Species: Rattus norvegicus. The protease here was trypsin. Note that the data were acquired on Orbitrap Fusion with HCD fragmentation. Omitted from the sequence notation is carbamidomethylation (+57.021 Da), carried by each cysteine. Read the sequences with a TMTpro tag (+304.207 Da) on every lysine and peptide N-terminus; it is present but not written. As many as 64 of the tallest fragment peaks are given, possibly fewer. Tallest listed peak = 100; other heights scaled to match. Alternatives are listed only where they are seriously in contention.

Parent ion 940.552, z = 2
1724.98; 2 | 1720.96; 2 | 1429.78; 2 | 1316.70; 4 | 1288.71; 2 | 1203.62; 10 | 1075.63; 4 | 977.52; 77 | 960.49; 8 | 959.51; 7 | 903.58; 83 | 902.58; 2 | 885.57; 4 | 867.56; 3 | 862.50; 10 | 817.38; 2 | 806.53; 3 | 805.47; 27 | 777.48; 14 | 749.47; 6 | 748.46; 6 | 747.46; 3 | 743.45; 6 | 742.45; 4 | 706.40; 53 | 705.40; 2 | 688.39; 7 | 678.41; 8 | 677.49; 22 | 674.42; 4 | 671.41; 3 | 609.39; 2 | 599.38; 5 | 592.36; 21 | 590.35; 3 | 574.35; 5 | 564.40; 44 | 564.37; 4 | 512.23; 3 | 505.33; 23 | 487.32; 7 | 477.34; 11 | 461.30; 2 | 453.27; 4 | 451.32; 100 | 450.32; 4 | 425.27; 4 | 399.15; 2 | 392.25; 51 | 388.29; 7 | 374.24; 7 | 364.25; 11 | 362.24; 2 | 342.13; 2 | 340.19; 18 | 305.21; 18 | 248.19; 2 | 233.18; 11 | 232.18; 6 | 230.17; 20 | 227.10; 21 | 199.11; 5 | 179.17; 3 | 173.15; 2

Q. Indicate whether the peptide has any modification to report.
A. None.

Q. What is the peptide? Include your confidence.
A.
* SLSNVGDPEIIK	99%

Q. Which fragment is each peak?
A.
- 199.11: int PE-CO
- 227.10: int PE
- 305.21: cleaved tag
- 340.19: int PEI
- 342.13: int DPE
- 364.25: a1
- 392.25: b1
- 399.15: int GDPE
- 451.32: y1
- 453.27: int PEII
- 477.34: a2
- 487.32: b2-H2O
- 505.33: b2
- 564.37: a3
- 564.40: y2
- 574.35: b3-H2O
- 592.36: b3
- 677.49: y3
- 678.41: a4
- 688.39: y10++
- 706.40: b4
- 777.48: a5
- 805.47: b5
- 806.53: y4
- 862.50: b6
- 885.57: y5-H2O
- 903.58: y5
- 959.51: b7-H2O
- 960.49: b7-NH3
- 977.52: b7
- 1075.63: y7
- 1203.62: b9
- 1288.71: a10
- 1316.70: b10
- 1429.78: b11

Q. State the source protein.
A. Nardilysin (Nrdc, P47245), residues 91 to 102.

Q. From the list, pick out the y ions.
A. y1, y2, y3, y4, y5, y7 and y10.

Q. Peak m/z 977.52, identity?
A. m/z 977.52 is identified as b7, representing the first 7 residues (SLSNVGD), charge 1+.

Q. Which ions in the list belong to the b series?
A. b1, b2, b3, b4, b5, b6, b7, b9, b10 and b11.